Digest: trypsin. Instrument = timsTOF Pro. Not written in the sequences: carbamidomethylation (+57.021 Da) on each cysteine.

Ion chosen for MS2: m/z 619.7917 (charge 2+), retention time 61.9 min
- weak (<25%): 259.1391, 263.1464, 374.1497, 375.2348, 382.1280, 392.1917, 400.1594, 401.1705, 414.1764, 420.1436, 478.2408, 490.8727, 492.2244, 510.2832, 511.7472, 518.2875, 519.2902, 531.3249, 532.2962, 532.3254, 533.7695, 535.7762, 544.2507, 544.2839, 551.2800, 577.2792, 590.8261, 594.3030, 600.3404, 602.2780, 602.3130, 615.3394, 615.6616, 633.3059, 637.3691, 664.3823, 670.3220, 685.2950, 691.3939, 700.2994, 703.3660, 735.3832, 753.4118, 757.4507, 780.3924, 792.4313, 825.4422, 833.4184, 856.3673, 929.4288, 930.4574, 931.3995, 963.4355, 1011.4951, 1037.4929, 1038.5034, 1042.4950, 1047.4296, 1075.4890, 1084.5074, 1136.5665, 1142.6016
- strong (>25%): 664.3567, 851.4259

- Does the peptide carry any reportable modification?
  Modifications to report: none.

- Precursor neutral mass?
  Take the m/z, subtract 1.00728, multiply what remains by 2, and you get 1237.569 Da.

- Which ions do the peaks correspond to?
  518.2875,y(4)+
780.3924,y(6)+
851.4259,y(7)+
1037.4929,y(8)+
963.4355,b(8)+
259.1391,y(2)-NH3+
833.4184,y(7)-H2O+
1047.4296,b(9)-NH3+
1038.5034,y(8)+ isotope

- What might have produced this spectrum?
  SNWADFEITR
Certainty: high

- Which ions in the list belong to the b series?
  b8.

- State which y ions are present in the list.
  y4, y6, y7 and y8.